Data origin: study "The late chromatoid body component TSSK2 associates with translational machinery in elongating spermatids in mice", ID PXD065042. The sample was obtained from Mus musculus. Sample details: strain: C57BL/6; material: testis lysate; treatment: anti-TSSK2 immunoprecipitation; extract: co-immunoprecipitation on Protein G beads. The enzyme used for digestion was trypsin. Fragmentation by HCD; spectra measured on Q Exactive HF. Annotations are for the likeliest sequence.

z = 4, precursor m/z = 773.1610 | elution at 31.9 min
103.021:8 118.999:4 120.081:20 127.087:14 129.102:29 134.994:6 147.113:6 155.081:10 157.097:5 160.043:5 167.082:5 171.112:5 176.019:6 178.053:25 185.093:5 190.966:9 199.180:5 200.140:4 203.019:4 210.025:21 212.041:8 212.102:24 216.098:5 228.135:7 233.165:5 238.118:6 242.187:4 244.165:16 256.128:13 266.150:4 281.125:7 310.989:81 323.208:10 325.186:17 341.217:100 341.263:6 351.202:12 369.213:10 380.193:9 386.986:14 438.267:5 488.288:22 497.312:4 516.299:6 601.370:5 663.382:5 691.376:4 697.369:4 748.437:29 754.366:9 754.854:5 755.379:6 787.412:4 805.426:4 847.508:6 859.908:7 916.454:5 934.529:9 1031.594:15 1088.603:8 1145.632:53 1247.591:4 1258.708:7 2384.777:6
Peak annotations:
- y1 +K, 147.113
- y2 +P, 244.165
- y3 +P, 341.217
- y3++, 171.112
- y4 +F, 488.288
- y5 +I, 601.370
- y6 +F, 748.437
- y7 +V, 847.508
- y9 +PS, 1031.594
- y9++, 516.299
- y10 +G, 1088.603
- y11 +G, 1145.632
- y12 +L, 1258.708
- b6, 697.369
- b13++, 754.366
- b15++ +PN, 859.908
- b16++ +L, 916.454
- y1-H2O, 129.102
- y3-H2O, 323.208
- int. GP-CO, 127.087
- int. GP, 155.081
- int. PS-CO, 157.097
- int. PS-H2O, 167.082
- int. PS, 185.093
- int. NL-CO, 200.140
- int. PN, 212.102
- int. NL, 228.135
- int. IK, 242.187
- int. PAP, 266.150
- int. PNL, 325.186
- int. PAPN, 380.193
- int. PNLL, 438.267
- int. PSVFIF, 691.376
- Imm-F, 120.081
Candidates:
1) PTIKPC(+57.02)PPC(+57.02)KC(+57.02)PAPNLLGGPSVFIFPPK (99%)
Error: +2.7 ppm | Intensity explained: 61% | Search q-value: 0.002 | Cleavage: one end was not made by the enzyme | Residues whose order the peaks leave open: P1-C6, P7-A13, P14-N15, P20-S21